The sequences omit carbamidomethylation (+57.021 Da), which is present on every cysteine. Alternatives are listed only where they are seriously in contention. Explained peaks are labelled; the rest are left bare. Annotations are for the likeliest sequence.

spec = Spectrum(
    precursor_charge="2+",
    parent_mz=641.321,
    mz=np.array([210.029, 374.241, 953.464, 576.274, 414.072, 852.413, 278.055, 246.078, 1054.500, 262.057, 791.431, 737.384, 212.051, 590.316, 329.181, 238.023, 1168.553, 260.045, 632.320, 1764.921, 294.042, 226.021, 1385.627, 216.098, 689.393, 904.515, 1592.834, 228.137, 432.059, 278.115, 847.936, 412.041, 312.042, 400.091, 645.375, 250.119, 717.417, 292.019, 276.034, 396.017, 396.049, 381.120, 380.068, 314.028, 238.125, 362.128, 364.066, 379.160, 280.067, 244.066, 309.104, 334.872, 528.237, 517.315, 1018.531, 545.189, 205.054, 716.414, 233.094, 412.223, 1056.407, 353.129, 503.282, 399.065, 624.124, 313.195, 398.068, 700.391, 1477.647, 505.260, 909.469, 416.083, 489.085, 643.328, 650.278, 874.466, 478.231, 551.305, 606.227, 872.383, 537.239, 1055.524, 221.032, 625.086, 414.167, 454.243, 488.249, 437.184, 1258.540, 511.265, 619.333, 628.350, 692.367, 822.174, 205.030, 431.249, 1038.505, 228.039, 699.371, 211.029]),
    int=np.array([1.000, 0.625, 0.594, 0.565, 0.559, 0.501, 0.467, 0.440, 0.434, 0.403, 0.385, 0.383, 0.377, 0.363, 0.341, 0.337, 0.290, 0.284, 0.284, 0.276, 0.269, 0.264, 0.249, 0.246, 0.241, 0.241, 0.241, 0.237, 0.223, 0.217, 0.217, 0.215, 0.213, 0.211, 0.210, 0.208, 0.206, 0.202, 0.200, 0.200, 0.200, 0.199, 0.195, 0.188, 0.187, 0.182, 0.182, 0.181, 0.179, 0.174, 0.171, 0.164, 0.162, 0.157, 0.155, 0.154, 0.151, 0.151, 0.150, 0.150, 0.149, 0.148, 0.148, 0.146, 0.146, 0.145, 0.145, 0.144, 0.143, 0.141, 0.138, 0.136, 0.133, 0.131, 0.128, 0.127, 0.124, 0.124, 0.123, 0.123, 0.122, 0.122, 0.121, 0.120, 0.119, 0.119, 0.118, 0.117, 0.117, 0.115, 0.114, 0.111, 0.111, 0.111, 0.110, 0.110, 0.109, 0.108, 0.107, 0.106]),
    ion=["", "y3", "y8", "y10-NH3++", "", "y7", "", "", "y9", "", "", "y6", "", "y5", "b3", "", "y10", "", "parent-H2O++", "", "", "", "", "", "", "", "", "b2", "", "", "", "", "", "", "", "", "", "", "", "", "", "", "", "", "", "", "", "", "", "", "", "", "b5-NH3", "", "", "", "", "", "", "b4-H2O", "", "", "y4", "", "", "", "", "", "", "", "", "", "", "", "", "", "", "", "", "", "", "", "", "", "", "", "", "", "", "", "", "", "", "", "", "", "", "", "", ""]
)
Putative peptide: INTTDFSELNK [99%]
Modified residues: none
Elemental formula: C55H88N14O21
Calculated mass: 1280.6248 Da
Explained intensity: 23%
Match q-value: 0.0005
Protein: Putative COX1/OXI3 intron 2 protein (AI2, P03876)
Protein positions: 259-269
Protein's organism: Saccharomyces cerevisiae
Observed mass: 1280.627 Da

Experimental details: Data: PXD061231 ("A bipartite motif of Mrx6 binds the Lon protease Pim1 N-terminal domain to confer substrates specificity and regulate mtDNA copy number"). Origin (species): Saccharomyces cerevisiae. Isolated mitochondria solubilised in urea/thiourea, reduced, alkylated, trypsin digested (or on-bead digestion after immunoprecipitation), C18 stage-tip desalting; nano-LC C18 90 min gradient on Impact II Q-TOF, data-dependent top-18 MS/MS. Conditions of this sample: material: mitochondria. Protease: trypsin. Mass spectrometer: impact II. Fragment m/z values are singly charged equivalents where a charge could be assigned, and as recorded otherwise.